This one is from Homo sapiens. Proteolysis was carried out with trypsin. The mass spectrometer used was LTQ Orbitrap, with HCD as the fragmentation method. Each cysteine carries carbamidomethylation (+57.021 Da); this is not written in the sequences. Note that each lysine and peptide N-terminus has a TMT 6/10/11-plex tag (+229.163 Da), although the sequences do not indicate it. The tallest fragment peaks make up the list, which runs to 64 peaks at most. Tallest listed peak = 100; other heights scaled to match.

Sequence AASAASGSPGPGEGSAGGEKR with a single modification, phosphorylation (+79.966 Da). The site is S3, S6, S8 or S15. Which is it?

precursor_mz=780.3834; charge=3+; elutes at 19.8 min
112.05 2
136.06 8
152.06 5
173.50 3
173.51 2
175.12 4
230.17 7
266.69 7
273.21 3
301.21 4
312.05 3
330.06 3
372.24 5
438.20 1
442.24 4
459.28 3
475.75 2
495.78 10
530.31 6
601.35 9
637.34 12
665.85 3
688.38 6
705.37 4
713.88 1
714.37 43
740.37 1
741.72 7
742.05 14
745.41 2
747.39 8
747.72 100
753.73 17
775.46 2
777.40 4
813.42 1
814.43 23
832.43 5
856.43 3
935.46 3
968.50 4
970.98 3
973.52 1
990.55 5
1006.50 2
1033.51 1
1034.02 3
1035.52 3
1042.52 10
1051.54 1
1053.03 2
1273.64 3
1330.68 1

A modification at S8 accounts for b6 at 688.38 and b7 at 745.41, whereas one at S6 does not. A modification at S8 accounts for b4 at 530.31, b5 at 601.35 and b6 at 688.38, whereas one at S3 does not. Ion evidence (y8 2+ at 495.78, y11 2+ at 637.34 and y13 2+ at 714.37) fits S8, not S15. The residue carrying it is S8: AASAASGS[Phospho]PGPGEGSAGGEKR.

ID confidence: 0.99
Marked peaks: 175.12 y1; 230.17 cleaved tag; 266.69 y2 2+; 273.21 a1; 301.21 b1; 372.24 b2; 438.20 int. PGPGE; 459.28 b3; 495.78 y8 2+; 530.31 b4; 601.35 b5; 637.34 y11 2+; 665.85 y12 2+; 688.38 b6; 705.37 y13-H2O 2+; 714.37 y13 2+; 745.41 b7; 747.72 p-H3PO4 3+; 775.46 y5; 777.40 y15-H3PO4 2+; 814.43 b8-H3PO4; 856.43 y17-H3PO4 2+; 935.46 y19-H3PO4 2+; 968.50 b10-H3PO4; 970.98 y20-H3PO4 2+; 973.52 y8-NH3; 990.55 y8; 1330.68 y12